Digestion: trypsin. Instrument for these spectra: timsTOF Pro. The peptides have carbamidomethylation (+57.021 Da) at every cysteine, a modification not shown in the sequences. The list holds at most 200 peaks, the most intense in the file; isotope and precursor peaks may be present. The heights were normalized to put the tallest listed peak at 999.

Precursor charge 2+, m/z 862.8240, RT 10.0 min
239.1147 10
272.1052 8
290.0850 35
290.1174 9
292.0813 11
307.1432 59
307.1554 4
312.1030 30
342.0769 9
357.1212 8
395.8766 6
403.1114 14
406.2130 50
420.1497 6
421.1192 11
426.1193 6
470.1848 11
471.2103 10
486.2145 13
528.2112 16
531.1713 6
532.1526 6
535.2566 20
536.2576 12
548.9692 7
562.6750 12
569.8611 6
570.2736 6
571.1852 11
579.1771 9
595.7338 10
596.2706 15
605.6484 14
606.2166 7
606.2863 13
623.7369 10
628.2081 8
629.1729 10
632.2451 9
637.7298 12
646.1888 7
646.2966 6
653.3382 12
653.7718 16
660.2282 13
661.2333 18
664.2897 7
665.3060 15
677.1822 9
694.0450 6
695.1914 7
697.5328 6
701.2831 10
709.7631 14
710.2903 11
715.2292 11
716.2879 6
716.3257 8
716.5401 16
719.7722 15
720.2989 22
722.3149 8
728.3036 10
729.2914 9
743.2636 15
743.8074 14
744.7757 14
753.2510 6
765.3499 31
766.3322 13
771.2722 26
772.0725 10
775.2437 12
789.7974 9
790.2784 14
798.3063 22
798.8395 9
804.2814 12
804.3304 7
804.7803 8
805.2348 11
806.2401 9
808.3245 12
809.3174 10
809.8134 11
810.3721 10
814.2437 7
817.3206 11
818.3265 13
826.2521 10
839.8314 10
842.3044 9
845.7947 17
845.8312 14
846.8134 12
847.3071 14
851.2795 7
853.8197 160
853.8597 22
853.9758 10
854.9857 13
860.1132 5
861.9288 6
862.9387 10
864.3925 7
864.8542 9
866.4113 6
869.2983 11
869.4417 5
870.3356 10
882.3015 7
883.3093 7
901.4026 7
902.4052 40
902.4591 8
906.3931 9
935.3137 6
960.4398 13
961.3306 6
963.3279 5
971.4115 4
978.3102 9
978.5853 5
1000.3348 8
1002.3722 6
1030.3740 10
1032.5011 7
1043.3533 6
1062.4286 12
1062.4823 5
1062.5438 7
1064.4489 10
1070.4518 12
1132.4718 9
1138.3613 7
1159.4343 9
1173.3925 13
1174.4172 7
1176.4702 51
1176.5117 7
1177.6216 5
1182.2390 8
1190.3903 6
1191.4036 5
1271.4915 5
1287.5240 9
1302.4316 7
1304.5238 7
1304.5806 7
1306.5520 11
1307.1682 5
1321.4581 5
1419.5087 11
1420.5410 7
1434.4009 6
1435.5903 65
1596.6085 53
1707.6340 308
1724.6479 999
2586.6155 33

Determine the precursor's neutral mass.
The value is 1723.633 Da, the product of (m/z − 1.00728) and 2.

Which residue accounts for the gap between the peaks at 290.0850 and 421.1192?
Delta = 131.0342; match: methionine (M) (residue mass 131.0405).

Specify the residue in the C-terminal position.
It is lysine (K).

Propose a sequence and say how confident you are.
ECMQNCHTEEVCK
P(correct): 99%

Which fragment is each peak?
290.0850: b2
290.1174: y2-NH3
307.1432: y2
403.1114: b3-H2O
406.2130: y3
421.1192: b3
531.1713: b4-H2O
532.1526: b4-NH3
535.2566: y4
536.2576: y4 isotope
646.1888: b5-NH3
646.2966: y5-H2O
660.2282: b10 2+
664.2897: y5
709.7631: b11 2+
765.3499: y6
789.7974: y12-NH3 2+
798.3063: y12 2+
805.2348: b6-H2O
806.2401: b6-H2O isotope
853.8197: parent-H2O 2+
902.4052: y7
1043.3533: b8-H2O
1062.4286: y8
1159.4343: y9-NH3
1173.3925: b9-NH3
1176.4702: y9
1190.3903: b9
1191.4036: b9 isotope
1287.5240: y10-NH3
1302.4316: b10-NH3
1304.5238: y10
1435.5903: y11
1724.6479: parent